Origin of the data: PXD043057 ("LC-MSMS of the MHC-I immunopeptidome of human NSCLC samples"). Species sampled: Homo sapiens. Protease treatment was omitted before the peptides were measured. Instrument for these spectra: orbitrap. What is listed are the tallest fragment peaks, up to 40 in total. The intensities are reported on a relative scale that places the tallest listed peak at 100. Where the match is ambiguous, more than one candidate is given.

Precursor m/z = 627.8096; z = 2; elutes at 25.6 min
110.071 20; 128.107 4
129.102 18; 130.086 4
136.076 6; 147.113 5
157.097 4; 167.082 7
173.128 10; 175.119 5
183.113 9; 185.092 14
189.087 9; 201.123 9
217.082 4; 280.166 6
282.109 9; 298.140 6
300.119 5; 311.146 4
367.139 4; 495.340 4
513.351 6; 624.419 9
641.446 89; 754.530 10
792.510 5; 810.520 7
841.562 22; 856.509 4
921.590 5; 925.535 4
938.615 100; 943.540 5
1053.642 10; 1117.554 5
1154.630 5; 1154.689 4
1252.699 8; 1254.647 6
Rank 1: HNVQGFHPYR (about even)
Observed mass: 1253.605 Da
What each peak is: [(175.119, "y1"), (1117.554, "y9"), (110.071, "H immonium"), (136.076, "Y immonium")]
Probably co-isolated: VTDPSIPIRKK (2+, m/z 627.38): y1 147.113, b2 201.123, y5 641.446, y6 754.530, y7 841.562, y8 938.615, y9 1053.642, y10 1154.689